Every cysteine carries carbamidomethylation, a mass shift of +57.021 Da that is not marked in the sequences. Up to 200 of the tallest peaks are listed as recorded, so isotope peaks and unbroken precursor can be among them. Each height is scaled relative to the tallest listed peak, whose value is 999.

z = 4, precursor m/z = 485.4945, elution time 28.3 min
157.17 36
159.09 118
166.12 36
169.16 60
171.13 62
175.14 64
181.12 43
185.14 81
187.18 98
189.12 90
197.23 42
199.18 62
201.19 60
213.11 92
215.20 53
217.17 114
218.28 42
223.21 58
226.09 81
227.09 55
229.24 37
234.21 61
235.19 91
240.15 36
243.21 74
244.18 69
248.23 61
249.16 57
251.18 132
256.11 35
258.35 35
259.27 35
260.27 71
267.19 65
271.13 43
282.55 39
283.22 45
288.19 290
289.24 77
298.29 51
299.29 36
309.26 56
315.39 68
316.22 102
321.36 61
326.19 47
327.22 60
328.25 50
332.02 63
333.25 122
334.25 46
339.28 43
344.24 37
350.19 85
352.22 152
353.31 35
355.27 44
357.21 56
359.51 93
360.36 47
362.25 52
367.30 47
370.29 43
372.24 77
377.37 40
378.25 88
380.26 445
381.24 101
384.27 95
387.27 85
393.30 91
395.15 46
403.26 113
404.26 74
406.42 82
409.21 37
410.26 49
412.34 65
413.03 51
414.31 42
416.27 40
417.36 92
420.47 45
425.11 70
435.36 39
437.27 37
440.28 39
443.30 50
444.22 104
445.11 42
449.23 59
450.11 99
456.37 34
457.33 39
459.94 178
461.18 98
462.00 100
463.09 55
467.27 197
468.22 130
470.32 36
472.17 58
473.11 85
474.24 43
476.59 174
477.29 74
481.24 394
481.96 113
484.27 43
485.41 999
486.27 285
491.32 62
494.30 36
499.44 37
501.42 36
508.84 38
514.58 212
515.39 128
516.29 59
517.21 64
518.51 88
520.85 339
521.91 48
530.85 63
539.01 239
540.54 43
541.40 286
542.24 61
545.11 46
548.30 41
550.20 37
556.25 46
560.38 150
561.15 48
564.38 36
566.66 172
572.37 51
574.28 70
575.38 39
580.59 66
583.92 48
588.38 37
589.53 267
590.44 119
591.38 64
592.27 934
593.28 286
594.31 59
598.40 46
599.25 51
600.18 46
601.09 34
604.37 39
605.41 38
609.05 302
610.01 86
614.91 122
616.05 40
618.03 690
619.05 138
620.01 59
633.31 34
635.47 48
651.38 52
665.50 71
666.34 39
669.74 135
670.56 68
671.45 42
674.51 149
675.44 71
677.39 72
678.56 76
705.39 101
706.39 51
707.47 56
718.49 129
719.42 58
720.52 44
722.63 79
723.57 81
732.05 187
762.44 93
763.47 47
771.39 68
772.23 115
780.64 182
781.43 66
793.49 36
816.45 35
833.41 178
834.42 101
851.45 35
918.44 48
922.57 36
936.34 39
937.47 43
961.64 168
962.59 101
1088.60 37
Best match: [Formyl]-TLHPDLGTDKDKEQWK
Assignment confidence: fair, 75%
Other candidates: T[Formyl]LHPDLGTDKDKEQWK (speculative, 5%)
Same sequence; the site is what is uncertain.
Protein: L-lactate dehydrogenase A chain (LDHA, P00338)
Protein positions: 213-228
Protein's organism: Homo sapiens
Peak identities (top candidate):
- b5, 592.27
- y10^2, 618.03
- b3, 380.26
- y13^3, 520.85
- y10-H2O^2, 609.05
- b5 13C, 593.28
- y9^2, 589.53
- y8^2, 539.01
- y12^2, 732.05
- y13^2, 780.64
- y6, 833.41
- y7, 961.64
- a3, 352.22
- y11^2, 674.51
- y5, 718.49
- y2, 333.25
- Imm-W, 159.09
- y2-NH3, 316.22
- b6, 705.39
- y7 13C, 962.59
- b3 13C, 381.24
- y6 13C, 834.42
- b7, 762.44
- y6^2, 417.36
- b2, 243.21
- b4, 477.29
- y5 13C, 719.42
- b6 13C, 706.39
- b7 13C, 763.47

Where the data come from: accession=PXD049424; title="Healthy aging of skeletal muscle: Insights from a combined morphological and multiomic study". The sample originates from Homo sapiens. The sample: material: skeletal muscle biopsy; clinical group: healthy (no neuromuscular disorder); extract: whole tissue protein lysate, tryptic digest. The protein sample was treated with trypsin for digestion. The spectra come from Orbitrap Fusion Lumos, and fragmentation was by HCD. Low-resolution MS/MS; allow 0.5 m/z on fragment masses.